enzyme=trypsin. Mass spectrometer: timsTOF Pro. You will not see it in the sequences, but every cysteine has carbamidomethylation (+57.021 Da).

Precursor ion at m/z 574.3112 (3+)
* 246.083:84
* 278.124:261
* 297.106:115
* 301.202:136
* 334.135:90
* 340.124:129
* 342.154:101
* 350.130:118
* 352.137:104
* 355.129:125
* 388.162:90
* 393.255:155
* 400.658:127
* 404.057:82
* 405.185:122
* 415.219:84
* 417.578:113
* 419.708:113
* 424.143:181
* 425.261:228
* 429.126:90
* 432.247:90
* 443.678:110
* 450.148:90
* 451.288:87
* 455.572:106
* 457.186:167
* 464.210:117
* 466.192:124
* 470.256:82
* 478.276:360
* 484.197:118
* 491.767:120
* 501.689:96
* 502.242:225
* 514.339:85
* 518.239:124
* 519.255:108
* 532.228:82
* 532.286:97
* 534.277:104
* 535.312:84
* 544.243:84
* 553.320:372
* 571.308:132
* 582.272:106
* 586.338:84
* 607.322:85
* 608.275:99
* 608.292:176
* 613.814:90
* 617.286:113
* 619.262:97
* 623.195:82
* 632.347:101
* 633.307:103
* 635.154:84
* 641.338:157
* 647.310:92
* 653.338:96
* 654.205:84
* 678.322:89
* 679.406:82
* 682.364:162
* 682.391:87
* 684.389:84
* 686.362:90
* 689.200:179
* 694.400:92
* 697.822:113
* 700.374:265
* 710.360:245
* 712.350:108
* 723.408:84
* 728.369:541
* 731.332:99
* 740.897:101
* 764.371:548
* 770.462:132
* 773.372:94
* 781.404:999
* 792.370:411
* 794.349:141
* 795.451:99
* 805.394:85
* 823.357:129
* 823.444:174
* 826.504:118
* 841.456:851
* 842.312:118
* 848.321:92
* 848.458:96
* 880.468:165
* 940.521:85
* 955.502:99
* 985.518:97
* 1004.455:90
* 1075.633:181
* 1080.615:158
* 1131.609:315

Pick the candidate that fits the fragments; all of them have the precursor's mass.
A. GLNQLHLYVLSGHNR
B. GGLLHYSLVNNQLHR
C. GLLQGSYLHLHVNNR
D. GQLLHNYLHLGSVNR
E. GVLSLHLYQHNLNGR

It is B, GGLLHYSLVNNQLHR.

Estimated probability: 99%
Identified fragments:
HYS internal 388.162
y3 425.261
b5 478.276
y9-NH3++ 532.286
y4-H2O 535.312
y4 553.320
y10-NH3++ 613.814
b6 641.338
a7 700.374
b7-H2O 710.360
b7 728.369
y6-NH3 764.371
y6 781.404
b8-H2O 823.444
b8 841.456
y7 880.468
b9 940.521